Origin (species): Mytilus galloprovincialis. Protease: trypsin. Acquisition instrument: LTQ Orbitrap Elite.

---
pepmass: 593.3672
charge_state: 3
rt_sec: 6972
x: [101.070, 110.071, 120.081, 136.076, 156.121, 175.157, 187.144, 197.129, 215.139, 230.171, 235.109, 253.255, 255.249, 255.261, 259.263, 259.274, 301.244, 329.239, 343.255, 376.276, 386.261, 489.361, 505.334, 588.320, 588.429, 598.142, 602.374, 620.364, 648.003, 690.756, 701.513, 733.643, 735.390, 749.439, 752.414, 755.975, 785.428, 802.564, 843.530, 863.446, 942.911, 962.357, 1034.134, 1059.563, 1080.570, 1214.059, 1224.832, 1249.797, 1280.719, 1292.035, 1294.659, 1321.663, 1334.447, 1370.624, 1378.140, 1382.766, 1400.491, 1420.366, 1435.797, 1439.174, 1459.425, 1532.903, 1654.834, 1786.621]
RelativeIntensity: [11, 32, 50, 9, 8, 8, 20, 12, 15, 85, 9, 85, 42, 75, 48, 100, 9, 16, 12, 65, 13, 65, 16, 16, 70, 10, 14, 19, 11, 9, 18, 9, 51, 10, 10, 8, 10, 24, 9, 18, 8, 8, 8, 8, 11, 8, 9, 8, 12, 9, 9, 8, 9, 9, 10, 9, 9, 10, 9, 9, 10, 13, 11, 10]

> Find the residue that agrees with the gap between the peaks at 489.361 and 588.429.
Gap of 99.068 observed, consistent with residue mass 99.068 for valine (V).

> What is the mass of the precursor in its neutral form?
1777.080 Da, where the mass equals 3 times (m/z − 1.00728).

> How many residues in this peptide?
11 amino acid residues.

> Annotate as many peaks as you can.
230.171: cleaved tag, 588.429: y3, 489.361: y2, 376.276: y1, 735.390: b4, 120.081: Imm-F, 802.564: y5, 620.364: b3, 863.446: b5, 701.513: y4, 505.334: b2, 588.320: int K[+229.1629]DD, 101.070: Imm-Q, 1059.563: b7-H2O

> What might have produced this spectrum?
FK[+229.1629]DDQITIVLK[+229.1629] (confidence 0.99)

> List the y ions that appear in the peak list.
y1, y2, y3, y4 and y5.